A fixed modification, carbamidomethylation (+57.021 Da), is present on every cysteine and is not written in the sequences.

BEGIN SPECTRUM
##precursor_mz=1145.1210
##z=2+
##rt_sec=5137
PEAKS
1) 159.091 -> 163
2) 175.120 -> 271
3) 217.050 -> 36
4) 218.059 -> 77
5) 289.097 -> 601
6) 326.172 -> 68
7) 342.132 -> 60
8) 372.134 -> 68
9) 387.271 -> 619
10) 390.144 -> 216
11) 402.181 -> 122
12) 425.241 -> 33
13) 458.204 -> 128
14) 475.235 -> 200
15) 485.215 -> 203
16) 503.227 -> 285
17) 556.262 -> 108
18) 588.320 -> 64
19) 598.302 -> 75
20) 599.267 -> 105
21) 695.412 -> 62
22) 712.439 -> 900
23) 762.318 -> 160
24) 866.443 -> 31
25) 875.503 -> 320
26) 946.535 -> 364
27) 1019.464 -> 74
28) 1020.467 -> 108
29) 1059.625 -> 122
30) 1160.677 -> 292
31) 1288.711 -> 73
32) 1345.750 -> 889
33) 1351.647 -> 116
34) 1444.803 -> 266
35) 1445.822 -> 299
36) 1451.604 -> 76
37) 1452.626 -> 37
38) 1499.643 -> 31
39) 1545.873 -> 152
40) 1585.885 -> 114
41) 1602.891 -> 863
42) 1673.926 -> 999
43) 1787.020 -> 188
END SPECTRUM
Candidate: LTCGAIAGTVGQTIAYPLDVIR, probability 99%
PTMs: only the fixed ones; Intensity explained: 83%; Backbone bonds with an ion: 14 of 21; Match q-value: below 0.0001; Observed mass: 2288.227 Da
Annotation: y1 (175.12), int(CG) (218.06), int(CGA) (289.10), int(PLD) (326.17), y3 (387.27), int(TCGA) (390.14), int(CGAI) (402.18), int(PLDV) (425.24), a5 (475.24), b5-H2O (485.22), b5 (503.23), b6-H2O (598.30), y6-NH3 (695.41), y6 (712.44), y7 (875.50), y8 (946.54), y9 (1059.63), y10 (1160.68), y11 (1288.71), y12 (1345.75), y13 (1444.80), y14 (1545.87), y15-NH3 (1585.89), y15 (1602.89), y16 (1673.93), y17 (1787.02)

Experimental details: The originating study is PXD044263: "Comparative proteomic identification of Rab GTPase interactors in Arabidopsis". Species sampled: Arabidopsis thaliana. Experimental condition: strain: Col-0; material: roots; treatment: naphthyl acetic acid; dose: 5 µM; time: 3 days after treatment (17 days growth); medium: 0.3x Murashige and Skoog, 1% sucrose, liquid; extract: anti-GFP co-immunoprecipitation of crosslinked microsomes. The sample was digested using trypsin. The instrument used was Q Exactive.